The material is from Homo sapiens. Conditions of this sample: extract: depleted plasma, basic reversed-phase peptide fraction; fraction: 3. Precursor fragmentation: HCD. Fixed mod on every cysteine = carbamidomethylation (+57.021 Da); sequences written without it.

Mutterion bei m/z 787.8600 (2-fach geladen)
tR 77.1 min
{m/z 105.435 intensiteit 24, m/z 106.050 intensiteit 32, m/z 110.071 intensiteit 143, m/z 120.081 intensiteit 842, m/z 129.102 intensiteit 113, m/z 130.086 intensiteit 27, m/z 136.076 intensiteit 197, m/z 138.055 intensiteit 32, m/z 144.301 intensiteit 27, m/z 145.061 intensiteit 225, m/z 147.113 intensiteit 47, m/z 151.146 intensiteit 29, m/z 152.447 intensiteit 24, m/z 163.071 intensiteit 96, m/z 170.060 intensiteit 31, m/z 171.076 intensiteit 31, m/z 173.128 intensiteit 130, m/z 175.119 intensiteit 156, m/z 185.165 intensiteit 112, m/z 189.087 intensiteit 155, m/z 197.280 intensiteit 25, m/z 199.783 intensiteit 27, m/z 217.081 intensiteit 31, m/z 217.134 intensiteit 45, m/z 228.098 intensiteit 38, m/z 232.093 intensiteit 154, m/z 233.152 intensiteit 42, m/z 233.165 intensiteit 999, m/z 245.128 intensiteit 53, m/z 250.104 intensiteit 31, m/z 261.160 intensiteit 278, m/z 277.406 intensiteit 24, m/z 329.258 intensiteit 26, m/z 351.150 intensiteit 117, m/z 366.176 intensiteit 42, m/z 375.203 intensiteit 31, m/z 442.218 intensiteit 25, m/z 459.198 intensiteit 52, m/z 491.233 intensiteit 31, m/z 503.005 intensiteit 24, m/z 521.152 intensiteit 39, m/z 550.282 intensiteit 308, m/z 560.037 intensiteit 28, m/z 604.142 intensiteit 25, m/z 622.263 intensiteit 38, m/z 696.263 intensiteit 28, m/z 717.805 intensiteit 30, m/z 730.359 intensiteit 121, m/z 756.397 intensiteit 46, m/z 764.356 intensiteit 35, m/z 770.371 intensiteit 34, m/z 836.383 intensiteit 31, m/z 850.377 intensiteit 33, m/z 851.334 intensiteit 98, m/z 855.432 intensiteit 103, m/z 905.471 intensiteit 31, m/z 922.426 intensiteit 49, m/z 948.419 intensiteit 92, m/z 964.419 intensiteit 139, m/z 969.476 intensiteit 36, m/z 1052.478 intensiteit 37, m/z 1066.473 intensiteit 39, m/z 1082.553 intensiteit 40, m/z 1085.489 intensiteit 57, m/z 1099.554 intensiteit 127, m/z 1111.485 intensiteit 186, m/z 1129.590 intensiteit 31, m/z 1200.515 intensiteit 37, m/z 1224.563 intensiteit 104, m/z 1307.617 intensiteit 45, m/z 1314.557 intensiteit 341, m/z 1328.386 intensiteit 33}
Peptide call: FINDYGTHYITSGS - 99%
Monoisotopic mass: 1573.7049 Da
Precursor error: +0.4 ppm
Explained intensity: 61%
Bonds covered: 11 of 13
Observed mass: 1573.705 Da
Residues whose order the peaks leave open: F1-I2, G6-T7
Fragment ions: y1 106.050 | immonium H 110.071 | immonium F 120.081 | immonium Y 136.076 | y2-H2O 145.061 | y2 163.071 | internal TS-H2O 171.076 | internal TS 189.087 | y3-H2O 232.093 | a2 233.165 | y3 250.104 | b2 261.160 | y4 351.150 | b3 375.203 | internal YGTH 459.198 | y7 764.356 | y9 922.426 | b8 948.419 | y10 1085.489 | b9 1111.485 | y11 1200.515 | b10 1224.563 | y12 1314.557